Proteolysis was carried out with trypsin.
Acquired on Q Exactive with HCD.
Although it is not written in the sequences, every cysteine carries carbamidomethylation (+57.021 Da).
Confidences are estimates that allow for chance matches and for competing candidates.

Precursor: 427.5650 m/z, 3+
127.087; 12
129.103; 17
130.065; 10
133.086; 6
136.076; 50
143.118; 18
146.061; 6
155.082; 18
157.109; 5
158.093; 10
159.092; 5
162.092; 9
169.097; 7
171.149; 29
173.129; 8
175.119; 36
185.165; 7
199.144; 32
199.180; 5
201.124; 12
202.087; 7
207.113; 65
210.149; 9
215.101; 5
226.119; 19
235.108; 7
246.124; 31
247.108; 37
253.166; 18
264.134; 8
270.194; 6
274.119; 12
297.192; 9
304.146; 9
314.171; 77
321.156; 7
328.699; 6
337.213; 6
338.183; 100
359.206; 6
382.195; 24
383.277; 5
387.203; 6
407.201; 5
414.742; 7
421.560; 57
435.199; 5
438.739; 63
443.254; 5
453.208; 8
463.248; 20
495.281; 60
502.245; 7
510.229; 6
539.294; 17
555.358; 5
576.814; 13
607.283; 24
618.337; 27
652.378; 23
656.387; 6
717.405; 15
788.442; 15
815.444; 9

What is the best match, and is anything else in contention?
QYLLRPGDYR
How sure: almost certain

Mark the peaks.
y1 175.119
y2 338.183
y3 453.208
y4 510.229
y5 607.283
y5++ 304.146
y6++ 382.195
y7++ 438.739
y8++ 495.281
y9++ 576.814
b7++ 414.742
y1-H2O 157.109
y1-NH3 158.093
y2-NH3 321.156
y3-H2O 435.199
y4-NH3++ 247.108
b2-H2O 274.119
b3-H2O 387.203
b5-H2O 656.387
b5-H2O++ 328.699
b8-H2O++ 463.248
a2 264.134
parent-H2O+++ 421.560
internal-PG-CO 127.087
internal-PG 155.082
internal-LR 270.194
internal-LLR 383.277
imm Y 136.076

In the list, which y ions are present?
y1, y2, y3, y4, y5, y6, y7, y8 and y9.

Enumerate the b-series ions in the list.
b7.

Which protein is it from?
Gamma-crystallin A (CRYGA, P11844), residues 143 to 152.